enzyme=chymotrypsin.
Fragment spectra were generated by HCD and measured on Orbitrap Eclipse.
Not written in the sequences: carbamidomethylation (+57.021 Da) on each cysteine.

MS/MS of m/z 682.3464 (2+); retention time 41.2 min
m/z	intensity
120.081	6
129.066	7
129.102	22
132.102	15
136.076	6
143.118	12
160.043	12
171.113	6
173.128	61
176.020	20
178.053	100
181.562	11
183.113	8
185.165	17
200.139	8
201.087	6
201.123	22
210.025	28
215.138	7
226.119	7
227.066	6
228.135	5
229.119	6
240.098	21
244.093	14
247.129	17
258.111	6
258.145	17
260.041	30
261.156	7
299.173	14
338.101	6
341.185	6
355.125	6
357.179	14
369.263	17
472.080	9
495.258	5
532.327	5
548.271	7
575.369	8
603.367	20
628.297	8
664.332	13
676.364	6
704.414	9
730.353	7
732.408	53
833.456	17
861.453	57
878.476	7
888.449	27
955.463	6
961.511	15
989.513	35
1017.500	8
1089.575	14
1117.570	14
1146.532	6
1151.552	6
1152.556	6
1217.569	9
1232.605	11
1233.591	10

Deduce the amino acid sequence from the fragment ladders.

With m/z 682.3464 and charge 2+, the precursor has a neutral mass of 1362.678 Da.

From a start of water plus a proton (19.018), the y ions read from the C-terminal end:
y1 132.102: +113.084 = L/I
y2 247.129: +115.027 = D
y? 1151.552: +904.423 = a gap, not read here
From the end of the y ladder to the whole peptide (MH+): 212.13 = maybe L/I + V; order not shown

The b-ion series, read from the N-terminus, with a start of 1.007 (one proton):
b? 369.263: +368.256 = a gap, not read here
b? 532.327: +163.064 = Y
b? 603.367: +71.040 = A
b? 732.408: +129.041 = E
b? 861.453: +129.045 = E
b? 989.513: +128.060 = Q
b? 1117.570: +128.057 = Q
b? 1232.605: +115.035 = D
The last b ion falls 113.07 short of MH+ minus water, which corresponds to L/I

Joining the ladders at b 369.263 and y 1151.552: 156.12 = R

From these steps alone: [gap 212.13]RYAEEQQDL. L stands for leucine or isoleucine, which have the same mass.

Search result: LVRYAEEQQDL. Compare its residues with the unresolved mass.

212.13 = LV (calculated 212.152)
Peptide mass: 1362.678 Da (calculated).

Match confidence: very high
Peak annotations: 132.102 = y1, 136.076 = Imm-Y, 185.165 = a2, 229.119 = y2-H2O, 247.129 = y2, 357.179 = y3-H2O, 369.263 = b3, 495.258 = b8²⁺, 532.327 = b4, 575.369 = a5, 603.367 = b5, 704.414 = a6, 732.408 = b6, 833.456 = a7, 861.453 = b7, 961.511 = a8, 989.513 = b8, 1089.575 = a9, 1117.570 = b9, 1151.552 = y9, 1152.556 = y9+i, 1232.605 = b10, 1233.591 = y10-NH3